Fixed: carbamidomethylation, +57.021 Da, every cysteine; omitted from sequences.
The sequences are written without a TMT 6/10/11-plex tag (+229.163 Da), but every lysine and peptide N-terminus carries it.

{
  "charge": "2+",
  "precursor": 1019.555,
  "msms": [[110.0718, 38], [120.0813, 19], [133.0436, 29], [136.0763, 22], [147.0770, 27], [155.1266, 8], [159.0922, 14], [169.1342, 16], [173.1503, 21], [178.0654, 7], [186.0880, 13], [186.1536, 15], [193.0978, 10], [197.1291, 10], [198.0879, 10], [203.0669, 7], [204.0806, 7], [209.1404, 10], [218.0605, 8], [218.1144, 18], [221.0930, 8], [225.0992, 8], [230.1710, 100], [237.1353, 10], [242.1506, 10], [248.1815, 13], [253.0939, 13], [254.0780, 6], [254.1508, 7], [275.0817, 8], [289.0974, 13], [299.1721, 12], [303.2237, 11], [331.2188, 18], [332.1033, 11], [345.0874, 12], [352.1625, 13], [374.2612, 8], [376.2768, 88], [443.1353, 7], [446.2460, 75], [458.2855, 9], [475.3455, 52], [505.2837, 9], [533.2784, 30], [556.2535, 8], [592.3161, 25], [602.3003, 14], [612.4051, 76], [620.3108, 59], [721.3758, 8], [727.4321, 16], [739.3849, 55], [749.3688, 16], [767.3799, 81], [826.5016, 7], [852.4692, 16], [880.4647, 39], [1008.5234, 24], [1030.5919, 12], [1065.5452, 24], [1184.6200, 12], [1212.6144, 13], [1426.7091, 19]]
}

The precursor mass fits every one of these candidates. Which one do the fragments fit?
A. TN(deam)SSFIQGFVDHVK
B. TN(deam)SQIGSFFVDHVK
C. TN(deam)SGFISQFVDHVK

A, peptide TN(deam)SSFIQGFVDHVK.

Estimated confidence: 0.99
Fragment matches: 230.17 [whole tag], 376.28 [y1], 767.38 [b5], 612.41 [y3], 446.25 [b2], 620.31 [b4], 739.38 [a5], 475.35 [y2], 880.46 [b6], 110.07 [H immonium], 533.28 [b3], 592.32 [a4], 1008.52 [b7], 1065.55 [b8], 120.08 [F immonium], 1426.71 [b11], 331.22 [b1], 749.37 [b5-H2O], 727.43 [y4], 852.47 [a6], 602.30 [b4-H2O], 352.16 [VDH internal], 186.09 [QG internal], 1212.61 [b9], 253.09 [DH internal], 1184.62 [a9], 299.17 [IQG internal], 1030.59 [y7], 303.22 [a1], 242.15 [IQ internal], 237.14 [HV internal], 209.14 [HV-CO internal], 505.28 [a3], 225.10 [DH-CO internal], 203.07 [N(deam)S internal], 826.50 [y5]